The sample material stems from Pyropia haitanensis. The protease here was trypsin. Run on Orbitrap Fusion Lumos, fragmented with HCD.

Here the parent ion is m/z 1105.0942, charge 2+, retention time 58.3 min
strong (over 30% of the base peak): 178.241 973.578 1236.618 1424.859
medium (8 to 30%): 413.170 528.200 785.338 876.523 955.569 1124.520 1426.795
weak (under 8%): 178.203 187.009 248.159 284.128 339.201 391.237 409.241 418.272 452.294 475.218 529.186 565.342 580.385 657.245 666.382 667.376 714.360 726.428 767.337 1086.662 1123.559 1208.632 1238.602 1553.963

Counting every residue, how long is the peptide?
Length: 21 residues.

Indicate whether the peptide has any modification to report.
Modifications to report: none.

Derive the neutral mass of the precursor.
2208.174 Da, the result of (m/z minus 1.00728) times 2.

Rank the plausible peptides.
PGEEDEKPAGLIPPLTFGLTK [0.99]

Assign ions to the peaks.
mz,ion
248.159,y2
284.128,b3
413.170,b4
418.272,y4
528.200,b5
565.342,y5
657.245,b6
666.382,y6
767.337,b7-H2O
785.338,b7
876.523,y8
955.569,y9-H2O
973.578,y9
1086.662,y10
1208.632,a12
1236.618,b12
1424.859,y14

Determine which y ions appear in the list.
y2, y4, y5, y6, y8, y9, y10 and y14.

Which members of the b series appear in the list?
b3, b4, b5, b6, b7 and b12.

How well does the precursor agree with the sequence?
Expected m/z 1105.0912; deviation +2.7 ppm.

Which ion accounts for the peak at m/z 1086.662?
At m/z 1086.662: y10, corresponding to the last 10 residues (IPPLTFGLTK), charge 1+.